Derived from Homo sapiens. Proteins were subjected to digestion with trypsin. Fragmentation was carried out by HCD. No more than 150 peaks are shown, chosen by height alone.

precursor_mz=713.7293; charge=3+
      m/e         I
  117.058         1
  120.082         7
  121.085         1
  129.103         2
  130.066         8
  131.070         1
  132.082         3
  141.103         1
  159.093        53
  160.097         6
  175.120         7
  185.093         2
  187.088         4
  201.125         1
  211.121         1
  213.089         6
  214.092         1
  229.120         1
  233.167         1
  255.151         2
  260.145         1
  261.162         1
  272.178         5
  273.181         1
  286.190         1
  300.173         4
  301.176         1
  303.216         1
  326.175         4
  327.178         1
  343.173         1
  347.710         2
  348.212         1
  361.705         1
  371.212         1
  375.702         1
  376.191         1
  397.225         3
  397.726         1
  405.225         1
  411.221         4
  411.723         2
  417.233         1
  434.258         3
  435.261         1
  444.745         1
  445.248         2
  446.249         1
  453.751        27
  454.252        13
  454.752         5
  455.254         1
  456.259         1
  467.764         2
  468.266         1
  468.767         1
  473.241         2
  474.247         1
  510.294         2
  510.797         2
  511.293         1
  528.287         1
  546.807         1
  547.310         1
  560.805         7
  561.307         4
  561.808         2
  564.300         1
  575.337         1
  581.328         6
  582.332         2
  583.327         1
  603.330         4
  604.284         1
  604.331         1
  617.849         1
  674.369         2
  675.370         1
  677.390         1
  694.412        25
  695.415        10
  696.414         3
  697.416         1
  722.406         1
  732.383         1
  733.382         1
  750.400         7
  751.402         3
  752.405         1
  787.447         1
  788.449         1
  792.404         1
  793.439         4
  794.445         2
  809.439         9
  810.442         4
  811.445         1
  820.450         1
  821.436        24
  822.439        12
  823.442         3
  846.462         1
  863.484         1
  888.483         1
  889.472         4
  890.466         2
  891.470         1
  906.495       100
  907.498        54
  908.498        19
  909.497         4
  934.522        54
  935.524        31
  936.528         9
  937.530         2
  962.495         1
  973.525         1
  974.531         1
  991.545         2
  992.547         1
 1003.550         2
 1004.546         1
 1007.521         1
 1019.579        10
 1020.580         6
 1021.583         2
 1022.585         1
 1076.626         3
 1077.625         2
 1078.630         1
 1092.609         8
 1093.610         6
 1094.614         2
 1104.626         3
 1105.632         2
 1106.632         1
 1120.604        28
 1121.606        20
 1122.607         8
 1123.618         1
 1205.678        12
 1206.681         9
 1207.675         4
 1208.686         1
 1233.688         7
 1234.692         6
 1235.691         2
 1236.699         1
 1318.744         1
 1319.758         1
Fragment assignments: imm(F) at 120.082; imm(F)+i at 121.085; imm(W) at 159.093; imm(W)+i at 160.097; y_1 at 175.120; internal PD-CO at 185.093; internal DL-CO at 201.125; b_2-NH3 at 211.121; internal PD at 213.089; internal PD+i at 214.092; internal DL at 229.120; internal LF-CO at 233.167; internal MK at 260.145; internal LF at 261.162; internal LW-CO at 272.178; internal LW-CO+i at 273.181; y_2-NH3 at 286.190; internal LW at 300.173; internal LW+i at 301.176; y_2 at 303.216; internal IPD at 326.175; internal IPD+i at 327.178; b_3 at 343.173; y_5(2+) at 347.710; y_5(2+)+i at 348.212; internal ALW at 371.212; b_6(2+) at 375.702; internal DLF at 376.191; internal WIP at 397.225; y_6(2+) at 405.225; b_7(2+) at 411.221; b_7(2+)+i at 411.723; y_3-NH3 at 417.233; y_3 at 434.258; y_3+i at 435.261; y_7-H2O(2+) at 444.745; y_7(2+) at 453.751; y_7(2+)+i at 454.252; y_7(2+)+2i at 454.752; y_7(2+)+3i at 455.254; b_8(2+) at 467.764; b_8(2+)+i at 468.266; b_8(2+)+2i at 468.767; internal PDLF at 473.241; internal PDLF+i at 474.247; y_8(2+) at 510.294; y_8(2+)+i at 510.797; b_9(2+) at 560.805; b_9(2+)+i at 561.307; b_9(2+)+2i at 561.808; y_4-NH3 at 564.300; a_5 at 575.337; y_4 at 581.328; y_4+i at 582.332; b_5 at 603.330; internal PDLFM at 604.284; b_5+i at 604.331; y_5-NH3 at 677.390; y_5 at 694.412; y_5+i at 695.415; y_5+2i at 696.414; y_5+3i at 697.416; a_6 at 722.406; b_6-H2O at 732.383; b_6-H2O+i at 733.382; b_6 at 750.400; b_6+i at 751.402; b_6+2i at 752.405; a_7 at 793.439; a_7+i at 794.445; y_6 at 809.439; y_6+i at 810.442; y_6+2i at 811.445; b_7 at 821.436; b_7+i at 822.439; b_7+2i at 823.442; y_7-H2O at 888.483; y_7-NH3 at 889.472; y_7 at 906.495; y_7+i at 907.498; y_7+2i at 908.498; y_7+3i at 909.497; b_8 at 934.522; b_8+i at 935.524; b_8+2i at 936.528; b_8+3i at 937.530; y_8 at 1019.579; y_8+i at 1020.580; y_8+2i at 1021.583; y_8+3i at 1022.585; a_9 at 1092.609; a_9+i at 1093.610; a_9+2i at 1094.614; b_9 at 1120.604; b_9+i at 1121.606; b_9+2i at 1122.607; b_9+3i at 1123.618; b_10 at 1233.688; b_10+i at 1234.692; b_10+2i at 1235.691; b_10+3i at 1236.699; y_10 at 1318.744; y_10+i at 1319.758
Sequence: ARDLFFALWIPDLFMKR, probability 0.99
PTMs: none | Calculated mass: 2138.1499 Da | Precursor mass error: +7.5 ppm | Intensity explained: 89% | Cleavages seen: 13 of 16 | Taxon: Homo sapiens | Measured neutral mass: 2138.166 Da